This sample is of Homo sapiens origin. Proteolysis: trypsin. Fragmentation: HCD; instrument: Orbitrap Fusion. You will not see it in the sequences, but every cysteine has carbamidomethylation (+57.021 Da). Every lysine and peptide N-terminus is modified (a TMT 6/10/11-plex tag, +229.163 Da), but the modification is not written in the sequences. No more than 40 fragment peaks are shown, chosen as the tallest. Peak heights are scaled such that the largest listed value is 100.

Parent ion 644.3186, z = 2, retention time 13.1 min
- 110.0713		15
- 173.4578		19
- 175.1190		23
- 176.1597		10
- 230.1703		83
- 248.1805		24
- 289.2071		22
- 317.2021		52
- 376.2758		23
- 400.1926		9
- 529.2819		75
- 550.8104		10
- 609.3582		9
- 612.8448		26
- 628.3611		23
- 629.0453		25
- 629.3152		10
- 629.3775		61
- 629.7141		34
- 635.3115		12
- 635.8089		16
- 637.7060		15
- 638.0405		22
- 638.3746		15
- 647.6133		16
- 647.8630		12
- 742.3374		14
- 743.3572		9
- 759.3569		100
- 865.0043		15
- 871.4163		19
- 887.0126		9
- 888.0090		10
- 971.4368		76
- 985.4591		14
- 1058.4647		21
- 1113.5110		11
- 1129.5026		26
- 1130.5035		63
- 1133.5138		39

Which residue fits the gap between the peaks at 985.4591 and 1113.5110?
Gap of 128.0519 observed, consistent with residue mass 128.0586 for glutamine (Q).

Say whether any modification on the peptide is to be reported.
None to report.

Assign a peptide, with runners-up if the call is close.
1. SPDNPMNQR [firm, 98%]

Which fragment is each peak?
175.1190: y1
230.1703: tag ion
289.2071: a1
317.2021: b1
400.1926: y3-NH3
529.2819: b3
635.3115: p-H2O++
635.8089: p-NH3++
759.3569: y6
871.4163: b6
971.4368: y8
985.4591: b7
1113.5110: b8

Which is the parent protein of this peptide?
Coiled-coil domain-containing protein 124 (CCDC124, Q96CT7), residues 207 to 215.

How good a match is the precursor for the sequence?
The theoretical value, m/z 644.3193, yields a relative error of -1.1 ppm.

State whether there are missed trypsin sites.
Zero missed sites.